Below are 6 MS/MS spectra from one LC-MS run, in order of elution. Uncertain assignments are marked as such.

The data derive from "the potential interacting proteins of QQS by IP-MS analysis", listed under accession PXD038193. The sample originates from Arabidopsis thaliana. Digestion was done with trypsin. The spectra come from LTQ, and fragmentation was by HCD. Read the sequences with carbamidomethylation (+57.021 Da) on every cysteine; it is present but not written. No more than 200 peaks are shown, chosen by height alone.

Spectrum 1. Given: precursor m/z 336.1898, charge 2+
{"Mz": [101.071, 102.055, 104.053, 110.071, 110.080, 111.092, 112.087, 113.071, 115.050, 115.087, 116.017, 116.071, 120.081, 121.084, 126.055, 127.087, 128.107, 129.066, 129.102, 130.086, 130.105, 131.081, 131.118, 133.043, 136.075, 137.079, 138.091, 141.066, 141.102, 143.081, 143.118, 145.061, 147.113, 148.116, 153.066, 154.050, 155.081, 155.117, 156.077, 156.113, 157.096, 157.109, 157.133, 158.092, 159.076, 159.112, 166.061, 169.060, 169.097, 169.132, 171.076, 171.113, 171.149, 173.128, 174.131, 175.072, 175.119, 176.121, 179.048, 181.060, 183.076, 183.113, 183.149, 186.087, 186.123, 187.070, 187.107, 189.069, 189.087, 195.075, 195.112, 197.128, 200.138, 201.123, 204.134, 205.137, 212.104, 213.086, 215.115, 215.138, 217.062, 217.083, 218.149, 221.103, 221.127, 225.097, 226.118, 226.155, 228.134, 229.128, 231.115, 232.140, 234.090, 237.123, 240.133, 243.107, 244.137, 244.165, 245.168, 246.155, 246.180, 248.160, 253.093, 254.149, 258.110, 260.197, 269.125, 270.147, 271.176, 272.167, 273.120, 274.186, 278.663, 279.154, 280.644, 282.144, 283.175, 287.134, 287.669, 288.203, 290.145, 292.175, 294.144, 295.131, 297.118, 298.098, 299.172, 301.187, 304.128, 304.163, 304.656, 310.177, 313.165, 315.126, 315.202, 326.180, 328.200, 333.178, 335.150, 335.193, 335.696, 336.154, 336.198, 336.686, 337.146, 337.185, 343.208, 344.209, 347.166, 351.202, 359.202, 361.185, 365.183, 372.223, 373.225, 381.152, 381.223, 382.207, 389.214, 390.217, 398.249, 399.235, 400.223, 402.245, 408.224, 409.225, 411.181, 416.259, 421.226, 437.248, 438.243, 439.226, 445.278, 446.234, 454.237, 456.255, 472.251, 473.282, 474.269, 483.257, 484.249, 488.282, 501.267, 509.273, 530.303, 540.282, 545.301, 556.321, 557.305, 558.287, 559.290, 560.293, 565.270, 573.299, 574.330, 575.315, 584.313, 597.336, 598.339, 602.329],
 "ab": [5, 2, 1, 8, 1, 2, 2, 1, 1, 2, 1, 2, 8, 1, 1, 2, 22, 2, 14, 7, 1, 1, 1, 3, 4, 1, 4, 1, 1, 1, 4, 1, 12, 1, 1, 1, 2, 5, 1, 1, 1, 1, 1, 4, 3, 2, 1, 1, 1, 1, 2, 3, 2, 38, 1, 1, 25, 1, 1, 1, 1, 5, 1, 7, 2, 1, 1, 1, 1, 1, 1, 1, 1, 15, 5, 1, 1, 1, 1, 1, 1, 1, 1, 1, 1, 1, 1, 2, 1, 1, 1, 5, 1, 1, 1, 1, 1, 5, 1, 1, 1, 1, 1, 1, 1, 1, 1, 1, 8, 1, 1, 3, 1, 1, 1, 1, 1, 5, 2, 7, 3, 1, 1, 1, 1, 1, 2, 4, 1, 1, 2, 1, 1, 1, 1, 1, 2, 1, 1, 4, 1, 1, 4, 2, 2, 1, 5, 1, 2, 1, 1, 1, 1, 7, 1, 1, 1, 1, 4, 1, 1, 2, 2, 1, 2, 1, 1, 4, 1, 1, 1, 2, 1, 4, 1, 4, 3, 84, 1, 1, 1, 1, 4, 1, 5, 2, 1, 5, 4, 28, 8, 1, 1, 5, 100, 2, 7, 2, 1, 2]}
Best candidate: IGEAGPK
Confidence: 0.90
Lower-ranked matches: n/a
Modified residues: none
Chemical formula: C29H50N8O10
Monoisotopic mass: 670.3650 Da
Assignments: 147.113 -> y1 +K | 244.165 -> y2 +P | 301.187 -> y3 +G | 372.223 -> y4 +A | 501.267 -> y5 +E | 558.287 -> y6 +G | 171.113 -> b2 +IG | 129.102 -> y1-H2O | 130.086 -> y1-NH3 | 226.155 -> y2-H2O | 283.175 -> y3-H2O | 483.257 -> y5-H2O | 540.282 -> y6-H2O | 282.144 -> b3-H2O | 143.118 -> a2 | 102.055 -> imm. E | 130.105 -> y1-H2O isotope | 148.116 -> y1 isotope | 245.168 -> y2 isotope | 373.225 -> y4 isotope | 559.290 -> y6 isotope | 560.293 -> y6 2nd isotope

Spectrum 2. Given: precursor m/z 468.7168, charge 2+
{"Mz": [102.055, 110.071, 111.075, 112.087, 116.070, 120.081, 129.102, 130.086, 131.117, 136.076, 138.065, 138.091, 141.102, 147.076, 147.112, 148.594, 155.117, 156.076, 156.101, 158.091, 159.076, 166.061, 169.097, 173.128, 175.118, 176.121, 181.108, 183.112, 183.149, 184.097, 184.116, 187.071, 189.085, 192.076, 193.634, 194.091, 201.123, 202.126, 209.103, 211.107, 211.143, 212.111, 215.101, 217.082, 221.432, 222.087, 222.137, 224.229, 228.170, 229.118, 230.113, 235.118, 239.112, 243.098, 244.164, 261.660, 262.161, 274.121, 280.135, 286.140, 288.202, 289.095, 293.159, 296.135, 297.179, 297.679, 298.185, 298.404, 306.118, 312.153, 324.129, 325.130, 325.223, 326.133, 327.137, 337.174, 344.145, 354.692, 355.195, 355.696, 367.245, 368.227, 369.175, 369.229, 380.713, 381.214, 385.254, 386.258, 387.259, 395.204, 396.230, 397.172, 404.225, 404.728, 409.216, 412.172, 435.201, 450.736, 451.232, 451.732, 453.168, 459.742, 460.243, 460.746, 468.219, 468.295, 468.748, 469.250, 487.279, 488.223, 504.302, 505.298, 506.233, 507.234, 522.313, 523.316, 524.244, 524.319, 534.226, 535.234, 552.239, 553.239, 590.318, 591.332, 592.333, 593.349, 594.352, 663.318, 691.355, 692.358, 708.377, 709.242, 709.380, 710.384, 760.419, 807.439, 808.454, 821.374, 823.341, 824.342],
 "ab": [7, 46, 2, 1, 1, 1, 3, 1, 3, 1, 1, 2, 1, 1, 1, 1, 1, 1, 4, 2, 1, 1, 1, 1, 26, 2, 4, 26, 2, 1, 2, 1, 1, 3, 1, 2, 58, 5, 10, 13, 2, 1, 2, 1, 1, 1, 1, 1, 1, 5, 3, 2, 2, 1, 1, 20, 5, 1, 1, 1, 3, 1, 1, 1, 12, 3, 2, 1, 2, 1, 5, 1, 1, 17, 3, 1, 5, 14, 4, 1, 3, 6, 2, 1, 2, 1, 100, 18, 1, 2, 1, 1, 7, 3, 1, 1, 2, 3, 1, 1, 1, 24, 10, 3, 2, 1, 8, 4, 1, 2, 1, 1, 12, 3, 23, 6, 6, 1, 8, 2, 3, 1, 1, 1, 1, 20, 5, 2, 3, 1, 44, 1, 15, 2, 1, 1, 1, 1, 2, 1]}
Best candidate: no peptide assigned
Seems to contain ions of: EVDAHPIR (2+), giving 175.118 -> y1 | 229.118 -> b2 | 288.202 -> y2 | 344.145 -> b3 | 385.254 -> y3 | 522.313 -> y4 | 552.239 -> b5 | 593.349 -> y5 | 708.377 -> y6

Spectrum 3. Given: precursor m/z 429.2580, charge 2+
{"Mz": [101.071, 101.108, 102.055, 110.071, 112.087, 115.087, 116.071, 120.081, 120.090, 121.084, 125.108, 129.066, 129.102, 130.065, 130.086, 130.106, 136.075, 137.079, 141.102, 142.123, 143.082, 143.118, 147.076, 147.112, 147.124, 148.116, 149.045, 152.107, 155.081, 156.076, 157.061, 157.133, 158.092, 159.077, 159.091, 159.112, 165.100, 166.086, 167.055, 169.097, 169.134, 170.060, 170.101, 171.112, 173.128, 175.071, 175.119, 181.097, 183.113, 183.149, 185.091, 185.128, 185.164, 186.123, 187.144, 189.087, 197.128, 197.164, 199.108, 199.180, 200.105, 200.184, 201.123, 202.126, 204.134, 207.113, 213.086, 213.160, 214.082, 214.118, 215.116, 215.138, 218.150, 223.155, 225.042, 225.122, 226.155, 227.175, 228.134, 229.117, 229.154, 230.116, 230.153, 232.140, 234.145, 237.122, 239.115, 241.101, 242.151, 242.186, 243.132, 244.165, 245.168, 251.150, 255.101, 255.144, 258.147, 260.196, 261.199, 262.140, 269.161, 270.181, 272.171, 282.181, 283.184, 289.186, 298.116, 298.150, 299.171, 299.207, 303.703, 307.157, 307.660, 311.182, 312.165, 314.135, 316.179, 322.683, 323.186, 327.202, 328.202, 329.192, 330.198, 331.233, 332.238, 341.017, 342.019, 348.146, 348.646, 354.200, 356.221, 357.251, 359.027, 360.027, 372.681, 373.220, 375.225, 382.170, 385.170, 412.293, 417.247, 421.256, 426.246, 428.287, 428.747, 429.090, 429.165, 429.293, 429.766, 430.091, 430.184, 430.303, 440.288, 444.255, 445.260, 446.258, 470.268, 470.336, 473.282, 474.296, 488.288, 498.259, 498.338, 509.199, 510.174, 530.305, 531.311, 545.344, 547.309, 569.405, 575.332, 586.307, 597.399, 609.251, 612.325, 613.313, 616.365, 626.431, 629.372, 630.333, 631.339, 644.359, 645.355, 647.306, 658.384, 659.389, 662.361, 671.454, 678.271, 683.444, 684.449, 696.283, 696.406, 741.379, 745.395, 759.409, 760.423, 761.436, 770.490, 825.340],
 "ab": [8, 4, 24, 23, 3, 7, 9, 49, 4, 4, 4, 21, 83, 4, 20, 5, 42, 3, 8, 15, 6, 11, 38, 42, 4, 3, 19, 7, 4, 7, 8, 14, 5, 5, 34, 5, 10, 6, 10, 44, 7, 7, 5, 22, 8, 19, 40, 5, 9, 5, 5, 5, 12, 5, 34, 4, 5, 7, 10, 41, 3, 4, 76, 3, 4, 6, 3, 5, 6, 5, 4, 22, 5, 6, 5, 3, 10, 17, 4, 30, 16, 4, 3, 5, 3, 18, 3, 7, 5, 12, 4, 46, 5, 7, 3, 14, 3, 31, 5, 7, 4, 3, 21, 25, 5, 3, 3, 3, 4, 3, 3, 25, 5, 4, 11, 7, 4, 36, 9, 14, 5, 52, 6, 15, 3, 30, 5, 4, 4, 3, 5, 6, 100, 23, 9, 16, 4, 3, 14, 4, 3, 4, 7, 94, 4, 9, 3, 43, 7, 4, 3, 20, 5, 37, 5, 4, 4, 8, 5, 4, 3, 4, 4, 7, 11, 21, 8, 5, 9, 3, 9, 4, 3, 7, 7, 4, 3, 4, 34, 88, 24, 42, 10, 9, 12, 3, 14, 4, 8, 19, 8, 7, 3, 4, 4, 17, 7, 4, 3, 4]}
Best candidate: SSGGVLLPK
Confidence: 0.80
Lower-ranked matches: n/a
Assignments: 147.112 -> y1 +K | 244.165 -> y2 +P | 357.251 -> y3 +L | 470.336 -> y4 +L | 569.405 -> y5 +V | 683.444 -> y7 +GG | 175.071 -> b2 +SS | 129.102 -> y1-H2O | 130.086 -> y1-NH3 | 226.155 -> y2-H2O | 157.061 -> b2-H2O | 214.082 -> b3-H2O | 147.076 -> a2 | 101.108 -> imm. K | 130.106 -> y1-H2O isotope | 148.116 -> y1 isotope | 245.168 -> y2 isotope | 684.449 -> y7 isotope

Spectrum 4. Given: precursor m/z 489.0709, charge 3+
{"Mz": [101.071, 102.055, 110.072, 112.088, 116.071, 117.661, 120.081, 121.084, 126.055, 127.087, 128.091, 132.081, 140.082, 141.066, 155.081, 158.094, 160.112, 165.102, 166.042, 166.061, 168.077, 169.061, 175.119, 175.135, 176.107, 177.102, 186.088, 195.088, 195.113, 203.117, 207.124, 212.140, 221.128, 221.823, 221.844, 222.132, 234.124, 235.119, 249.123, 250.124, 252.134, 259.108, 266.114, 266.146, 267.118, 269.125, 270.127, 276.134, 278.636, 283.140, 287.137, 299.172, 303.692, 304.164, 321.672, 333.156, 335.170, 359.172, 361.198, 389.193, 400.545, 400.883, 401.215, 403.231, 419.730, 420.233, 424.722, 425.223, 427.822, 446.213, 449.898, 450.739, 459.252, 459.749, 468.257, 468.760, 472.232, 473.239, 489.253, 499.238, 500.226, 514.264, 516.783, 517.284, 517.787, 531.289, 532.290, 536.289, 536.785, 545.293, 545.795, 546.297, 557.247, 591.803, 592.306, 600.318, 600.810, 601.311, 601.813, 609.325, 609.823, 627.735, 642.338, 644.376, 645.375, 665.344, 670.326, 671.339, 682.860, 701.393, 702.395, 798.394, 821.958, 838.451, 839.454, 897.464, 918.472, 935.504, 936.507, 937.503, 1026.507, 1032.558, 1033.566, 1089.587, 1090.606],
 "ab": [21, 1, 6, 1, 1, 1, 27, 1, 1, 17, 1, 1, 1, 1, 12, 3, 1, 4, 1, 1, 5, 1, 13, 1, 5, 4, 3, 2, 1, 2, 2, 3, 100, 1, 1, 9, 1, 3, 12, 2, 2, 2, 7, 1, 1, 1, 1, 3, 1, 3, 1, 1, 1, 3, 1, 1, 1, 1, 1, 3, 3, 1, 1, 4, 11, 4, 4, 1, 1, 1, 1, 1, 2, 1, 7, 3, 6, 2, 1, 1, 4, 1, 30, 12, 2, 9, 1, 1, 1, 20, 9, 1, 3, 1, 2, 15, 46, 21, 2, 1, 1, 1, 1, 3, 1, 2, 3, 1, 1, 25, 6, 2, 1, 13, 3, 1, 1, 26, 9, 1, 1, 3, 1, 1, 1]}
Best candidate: no confident match
Seems to contain ions of: TFQGPPHGIQVER (3+), giving 175.119 -> y1 | 249.123 -> b2 | 304.164 -> y2 | 403.231 -> y3 | 531.289 -> y4 | 644.376 -> y5 | 701.393 -> y6 | 838.451 -> y7 | 935.504 -> y8 | 1032.558 -> y9 | 1089.587 -> y10

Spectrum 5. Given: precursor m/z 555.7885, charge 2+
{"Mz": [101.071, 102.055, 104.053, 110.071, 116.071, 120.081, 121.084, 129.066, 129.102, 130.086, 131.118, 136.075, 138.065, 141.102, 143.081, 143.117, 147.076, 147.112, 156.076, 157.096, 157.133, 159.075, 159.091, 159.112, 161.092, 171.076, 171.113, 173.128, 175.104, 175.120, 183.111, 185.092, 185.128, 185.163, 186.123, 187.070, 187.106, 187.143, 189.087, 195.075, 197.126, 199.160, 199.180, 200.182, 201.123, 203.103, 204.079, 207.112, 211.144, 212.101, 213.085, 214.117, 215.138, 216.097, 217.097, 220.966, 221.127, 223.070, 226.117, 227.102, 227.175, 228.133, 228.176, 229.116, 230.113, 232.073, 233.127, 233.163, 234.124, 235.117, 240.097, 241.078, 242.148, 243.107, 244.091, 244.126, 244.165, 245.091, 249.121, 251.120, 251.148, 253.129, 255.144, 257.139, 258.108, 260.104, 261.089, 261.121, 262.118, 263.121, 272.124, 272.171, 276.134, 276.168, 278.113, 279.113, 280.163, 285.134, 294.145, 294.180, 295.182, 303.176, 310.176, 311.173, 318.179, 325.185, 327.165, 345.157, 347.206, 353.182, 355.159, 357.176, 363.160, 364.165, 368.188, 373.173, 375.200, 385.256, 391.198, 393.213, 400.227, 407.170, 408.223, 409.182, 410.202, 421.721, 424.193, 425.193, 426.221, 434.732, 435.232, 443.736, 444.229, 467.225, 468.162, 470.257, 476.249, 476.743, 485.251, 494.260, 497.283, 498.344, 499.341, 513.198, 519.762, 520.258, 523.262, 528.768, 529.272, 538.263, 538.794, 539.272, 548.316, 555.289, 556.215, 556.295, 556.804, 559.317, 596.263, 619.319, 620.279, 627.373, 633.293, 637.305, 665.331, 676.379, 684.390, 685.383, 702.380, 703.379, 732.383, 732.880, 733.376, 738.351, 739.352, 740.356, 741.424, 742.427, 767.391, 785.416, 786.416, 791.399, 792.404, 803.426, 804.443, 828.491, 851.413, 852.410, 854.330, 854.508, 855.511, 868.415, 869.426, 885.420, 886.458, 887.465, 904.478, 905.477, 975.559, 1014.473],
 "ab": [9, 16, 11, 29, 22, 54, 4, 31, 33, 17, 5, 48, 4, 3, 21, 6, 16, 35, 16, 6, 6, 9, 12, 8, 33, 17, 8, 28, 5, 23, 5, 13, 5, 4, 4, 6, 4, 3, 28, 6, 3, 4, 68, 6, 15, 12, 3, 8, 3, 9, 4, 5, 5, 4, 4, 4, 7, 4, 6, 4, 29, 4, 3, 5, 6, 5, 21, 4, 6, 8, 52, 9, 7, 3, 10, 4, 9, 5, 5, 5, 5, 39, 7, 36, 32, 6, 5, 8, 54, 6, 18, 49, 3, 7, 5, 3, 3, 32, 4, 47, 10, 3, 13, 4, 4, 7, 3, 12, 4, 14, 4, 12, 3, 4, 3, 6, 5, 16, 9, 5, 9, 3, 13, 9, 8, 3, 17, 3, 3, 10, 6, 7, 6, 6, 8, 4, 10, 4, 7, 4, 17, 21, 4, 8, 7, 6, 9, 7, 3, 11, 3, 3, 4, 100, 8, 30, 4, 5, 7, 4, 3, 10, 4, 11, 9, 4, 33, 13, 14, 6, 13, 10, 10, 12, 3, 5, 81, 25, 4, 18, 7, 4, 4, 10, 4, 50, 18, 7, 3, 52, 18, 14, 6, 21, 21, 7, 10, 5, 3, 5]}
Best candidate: none found

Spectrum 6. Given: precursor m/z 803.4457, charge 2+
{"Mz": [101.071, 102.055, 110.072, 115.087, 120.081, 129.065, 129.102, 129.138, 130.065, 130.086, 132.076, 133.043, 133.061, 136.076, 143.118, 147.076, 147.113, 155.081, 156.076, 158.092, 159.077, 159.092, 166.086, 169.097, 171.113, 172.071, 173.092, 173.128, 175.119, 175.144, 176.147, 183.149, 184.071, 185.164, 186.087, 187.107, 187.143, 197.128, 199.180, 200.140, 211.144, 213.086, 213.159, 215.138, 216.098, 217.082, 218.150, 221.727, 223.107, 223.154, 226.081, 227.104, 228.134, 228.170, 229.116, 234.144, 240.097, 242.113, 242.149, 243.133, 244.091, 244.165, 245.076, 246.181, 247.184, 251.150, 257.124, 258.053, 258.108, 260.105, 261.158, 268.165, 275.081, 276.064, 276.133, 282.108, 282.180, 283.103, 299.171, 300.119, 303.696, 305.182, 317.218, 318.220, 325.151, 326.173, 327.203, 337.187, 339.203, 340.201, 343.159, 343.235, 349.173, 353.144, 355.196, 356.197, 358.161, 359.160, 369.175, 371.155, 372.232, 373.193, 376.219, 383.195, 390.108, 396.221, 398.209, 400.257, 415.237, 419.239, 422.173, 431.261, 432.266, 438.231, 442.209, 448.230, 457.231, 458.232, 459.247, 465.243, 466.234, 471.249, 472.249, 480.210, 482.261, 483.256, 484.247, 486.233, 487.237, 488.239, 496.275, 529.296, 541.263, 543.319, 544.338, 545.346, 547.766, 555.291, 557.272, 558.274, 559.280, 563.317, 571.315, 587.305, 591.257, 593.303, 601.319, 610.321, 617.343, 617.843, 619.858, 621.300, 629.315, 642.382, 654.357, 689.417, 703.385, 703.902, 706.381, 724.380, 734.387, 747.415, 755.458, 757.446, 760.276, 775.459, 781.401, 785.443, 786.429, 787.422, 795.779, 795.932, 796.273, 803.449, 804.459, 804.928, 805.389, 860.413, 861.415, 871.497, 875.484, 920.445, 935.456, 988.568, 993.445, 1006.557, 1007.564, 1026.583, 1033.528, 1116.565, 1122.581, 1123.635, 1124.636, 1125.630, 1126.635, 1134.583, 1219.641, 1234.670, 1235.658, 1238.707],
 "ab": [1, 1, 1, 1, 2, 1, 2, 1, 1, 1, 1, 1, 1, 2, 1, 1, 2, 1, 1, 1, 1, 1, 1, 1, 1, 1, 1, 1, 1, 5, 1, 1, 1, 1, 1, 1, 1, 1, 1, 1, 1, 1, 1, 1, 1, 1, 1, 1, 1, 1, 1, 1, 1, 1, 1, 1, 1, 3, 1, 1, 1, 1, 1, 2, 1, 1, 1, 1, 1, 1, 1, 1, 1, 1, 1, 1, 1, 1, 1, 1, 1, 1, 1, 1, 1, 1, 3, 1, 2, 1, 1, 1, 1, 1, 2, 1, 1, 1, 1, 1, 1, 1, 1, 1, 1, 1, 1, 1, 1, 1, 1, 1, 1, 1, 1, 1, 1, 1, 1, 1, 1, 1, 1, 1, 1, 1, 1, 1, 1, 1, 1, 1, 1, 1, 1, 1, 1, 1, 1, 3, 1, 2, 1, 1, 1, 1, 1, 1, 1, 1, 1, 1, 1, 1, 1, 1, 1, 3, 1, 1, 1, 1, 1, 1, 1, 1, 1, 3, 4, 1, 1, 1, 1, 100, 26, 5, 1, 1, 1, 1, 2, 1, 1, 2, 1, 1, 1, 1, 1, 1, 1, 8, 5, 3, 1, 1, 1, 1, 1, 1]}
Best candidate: no confident match